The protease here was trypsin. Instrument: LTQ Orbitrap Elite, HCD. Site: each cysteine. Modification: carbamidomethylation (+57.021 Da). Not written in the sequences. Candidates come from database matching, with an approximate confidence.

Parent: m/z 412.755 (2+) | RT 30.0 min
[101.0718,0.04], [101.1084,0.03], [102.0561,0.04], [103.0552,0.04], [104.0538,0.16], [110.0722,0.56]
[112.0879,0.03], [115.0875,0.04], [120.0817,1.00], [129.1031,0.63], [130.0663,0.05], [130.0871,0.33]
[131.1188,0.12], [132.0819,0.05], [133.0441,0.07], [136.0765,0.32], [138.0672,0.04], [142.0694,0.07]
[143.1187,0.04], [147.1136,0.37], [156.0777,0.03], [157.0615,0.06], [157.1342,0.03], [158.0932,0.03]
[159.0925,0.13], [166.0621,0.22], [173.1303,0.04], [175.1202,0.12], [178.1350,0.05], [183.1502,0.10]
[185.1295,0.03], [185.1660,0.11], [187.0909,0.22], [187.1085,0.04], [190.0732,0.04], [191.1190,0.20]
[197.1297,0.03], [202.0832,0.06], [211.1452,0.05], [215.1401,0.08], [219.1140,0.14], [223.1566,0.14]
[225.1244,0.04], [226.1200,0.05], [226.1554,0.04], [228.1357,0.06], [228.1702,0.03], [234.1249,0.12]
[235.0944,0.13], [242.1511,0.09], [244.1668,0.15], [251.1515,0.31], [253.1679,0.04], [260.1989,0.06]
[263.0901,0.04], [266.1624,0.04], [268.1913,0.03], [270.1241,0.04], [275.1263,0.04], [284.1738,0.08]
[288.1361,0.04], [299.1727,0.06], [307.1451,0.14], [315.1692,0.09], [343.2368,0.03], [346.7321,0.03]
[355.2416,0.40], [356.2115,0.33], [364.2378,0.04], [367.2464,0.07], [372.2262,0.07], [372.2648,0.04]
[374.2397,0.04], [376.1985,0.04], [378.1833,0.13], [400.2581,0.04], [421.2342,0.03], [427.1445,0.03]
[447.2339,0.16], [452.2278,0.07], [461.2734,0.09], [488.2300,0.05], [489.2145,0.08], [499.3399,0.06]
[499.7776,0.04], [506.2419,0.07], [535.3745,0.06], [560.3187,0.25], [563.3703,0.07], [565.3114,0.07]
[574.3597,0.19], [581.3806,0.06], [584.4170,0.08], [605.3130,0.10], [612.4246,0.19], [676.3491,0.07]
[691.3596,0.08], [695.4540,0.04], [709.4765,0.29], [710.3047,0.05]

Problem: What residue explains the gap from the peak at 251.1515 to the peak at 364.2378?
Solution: The peaks are 113.0863 apart, matching leucine or isoleucine (L/I) with residue mass 113.0841.

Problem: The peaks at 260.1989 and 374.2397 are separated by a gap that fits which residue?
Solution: The gap amounts to 114.0408; the matching residue is asparagine (N) at residue mass 114.0429.

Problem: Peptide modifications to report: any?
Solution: No.

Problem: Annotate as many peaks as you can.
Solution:
m/z 129.10: y1-H2O+
m/z 110.07: H immonium
m/z 147.11: y1+
m/z 130.09: y1-NH3+
m/z 356.21: y6++
m/z 251.15: b2+
m/z 574.36: y5+
m/z 223.16: a2+
m/z 461.27: y4+
m/z 315.17: int LSN
m/z 452.23: int HLSN
m/z 565.31: b5+
m/z 260.20: y2+
m/z 374.24: y3+
m/z 364.24: b3+
m/z 101.11: K immonium

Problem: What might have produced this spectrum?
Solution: IHLSNIK
Est. probability: 99%
Looks chimeric with: MMLASNR (2+), giving y1+ 175.12, b2+ 263.09, y3+ 376.20, y4+ 447.23, y5+ 560.32, y6+ 691.36